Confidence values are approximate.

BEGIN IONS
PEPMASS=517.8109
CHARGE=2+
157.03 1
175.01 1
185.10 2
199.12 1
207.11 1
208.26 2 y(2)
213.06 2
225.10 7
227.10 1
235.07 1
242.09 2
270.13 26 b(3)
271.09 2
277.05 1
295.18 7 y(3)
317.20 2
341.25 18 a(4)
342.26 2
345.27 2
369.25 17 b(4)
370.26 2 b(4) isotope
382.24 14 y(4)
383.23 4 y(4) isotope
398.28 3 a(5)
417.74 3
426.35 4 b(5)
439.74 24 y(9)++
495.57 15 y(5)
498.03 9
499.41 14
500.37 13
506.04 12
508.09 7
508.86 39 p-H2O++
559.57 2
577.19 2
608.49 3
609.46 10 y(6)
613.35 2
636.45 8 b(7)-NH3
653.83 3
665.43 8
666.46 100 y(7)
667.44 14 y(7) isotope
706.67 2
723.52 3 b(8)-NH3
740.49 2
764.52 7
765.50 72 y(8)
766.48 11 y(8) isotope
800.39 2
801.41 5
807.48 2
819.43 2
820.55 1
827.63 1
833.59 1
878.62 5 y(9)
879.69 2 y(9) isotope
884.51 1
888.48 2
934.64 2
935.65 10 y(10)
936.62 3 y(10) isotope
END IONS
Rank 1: VGIVGNLSSGK[Label:2H(4)]
Estimated probability: 0.99
Modified residues: a SILAC label on K11 | Molecular formula: C44H75[2H]4N13O15 | Calculated monoisotopic mass: 1033.6070 Da | Precursor error: +0.3 ppm | Share of listed intensity explained: 75% | Backbone bonds with an ion: 9 of 10 | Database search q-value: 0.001 | Source protein: Arf-GAP with GTPase, ANK repeat and PH domain-containing protein 3 (AGAP3, Q96P47) | Species: Homo sapiens | Order taken from the database: G10-K11

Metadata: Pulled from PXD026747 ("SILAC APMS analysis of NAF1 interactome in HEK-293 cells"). The material is from Homo sapiens. Conditions of this sample: strain: Flp-In T-REx 293; material: cells; time: 3 h induction. Protease for the digest: trypsin. Mass spectrometer used: LTQ Orbitrap Elite. Fragment masses are of low resolution, good to about 0.5 m/z.